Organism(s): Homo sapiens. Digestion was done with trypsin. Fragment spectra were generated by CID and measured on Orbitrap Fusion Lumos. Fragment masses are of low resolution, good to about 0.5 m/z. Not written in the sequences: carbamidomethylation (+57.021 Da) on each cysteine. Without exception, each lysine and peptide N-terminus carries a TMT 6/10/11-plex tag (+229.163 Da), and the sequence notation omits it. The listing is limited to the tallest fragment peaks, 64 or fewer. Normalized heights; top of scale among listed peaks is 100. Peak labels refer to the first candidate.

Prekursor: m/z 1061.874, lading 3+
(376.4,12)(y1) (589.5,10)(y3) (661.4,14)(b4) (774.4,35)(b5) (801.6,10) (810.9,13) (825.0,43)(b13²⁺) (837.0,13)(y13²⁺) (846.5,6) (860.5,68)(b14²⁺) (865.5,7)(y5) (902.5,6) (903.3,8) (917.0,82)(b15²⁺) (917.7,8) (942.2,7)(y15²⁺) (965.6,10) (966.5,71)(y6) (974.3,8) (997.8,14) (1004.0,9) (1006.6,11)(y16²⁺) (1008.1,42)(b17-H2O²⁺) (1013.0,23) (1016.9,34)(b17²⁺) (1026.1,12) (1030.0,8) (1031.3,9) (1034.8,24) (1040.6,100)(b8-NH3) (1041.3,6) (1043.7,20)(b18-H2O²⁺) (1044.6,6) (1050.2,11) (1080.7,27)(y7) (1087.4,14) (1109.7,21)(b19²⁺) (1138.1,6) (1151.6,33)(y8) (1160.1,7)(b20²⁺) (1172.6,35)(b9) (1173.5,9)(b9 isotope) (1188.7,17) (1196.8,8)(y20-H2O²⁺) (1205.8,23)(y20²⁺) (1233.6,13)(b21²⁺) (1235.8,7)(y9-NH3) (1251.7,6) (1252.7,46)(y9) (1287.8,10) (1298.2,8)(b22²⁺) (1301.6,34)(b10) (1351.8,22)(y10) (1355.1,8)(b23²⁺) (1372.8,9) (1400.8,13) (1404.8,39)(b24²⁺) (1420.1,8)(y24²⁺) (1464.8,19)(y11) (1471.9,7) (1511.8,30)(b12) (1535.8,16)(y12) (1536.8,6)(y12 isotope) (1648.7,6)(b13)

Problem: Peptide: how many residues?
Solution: Residue count: 25.

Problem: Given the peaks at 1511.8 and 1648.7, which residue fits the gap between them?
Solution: The residue matching the gap of 136.9 is histidine (H), residue mass 137.1.

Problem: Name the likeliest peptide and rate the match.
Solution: DGQMLPGEDEPLHALVTANTM(+15.99)ENVK
Reliability: 99%

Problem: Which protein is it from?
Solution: Splicing factor 1 (SF1, Q15637), residues 192 to 216.